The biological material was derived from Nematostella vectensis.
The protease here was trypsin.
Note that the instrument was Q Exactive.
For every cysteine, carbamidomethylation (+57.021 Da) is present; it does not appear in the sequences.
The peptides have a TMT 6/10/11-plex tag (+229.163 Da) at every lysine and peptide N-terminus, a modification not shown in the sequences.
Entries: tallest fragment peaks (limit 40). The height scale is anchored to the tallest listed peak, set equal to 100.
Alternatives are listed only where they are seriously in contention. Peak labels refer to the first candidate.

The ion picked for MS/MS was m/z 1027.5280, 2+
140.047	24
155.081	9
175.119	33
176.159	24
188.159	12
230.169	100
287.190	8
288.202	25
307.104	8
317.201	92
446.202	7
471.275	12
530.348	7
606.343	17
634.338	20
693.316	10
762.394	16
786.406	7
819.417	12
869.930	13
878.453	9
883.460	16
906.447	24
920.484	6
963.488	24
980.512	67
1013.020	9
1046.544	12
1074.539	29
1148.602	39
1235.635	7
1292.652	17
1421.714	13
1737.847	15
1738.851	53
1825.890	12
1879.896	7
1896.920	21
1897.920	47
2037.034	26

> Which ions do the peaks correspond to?
ion	m/z
PG internal	155.081
y1+	175.119
whole tag	230.169
y2+	288.202
b1+	317.201
PGYQ internal	446.202
b3+	471.275
a4+	606.343
b4+	634.338
b5+	762.394
y7+	786.406
b6+	819.417
a7+	878.453
y8+	883.460
b7+	906.447
y9-NH3+	963.488
y9+	980.512
a9+	1046.544
b9+	1074.539
y11+	1148.602
y12+	1235.635
y13+	1292.652
y17+	1737.847

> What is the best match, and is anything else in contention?
SPGYQGSPAPPGPSQEIR
Estimated confidence: 0.99

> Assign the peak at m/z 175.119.
Ion y1+ is the peak at m/z 175.119: the last residue (R), charge 1+.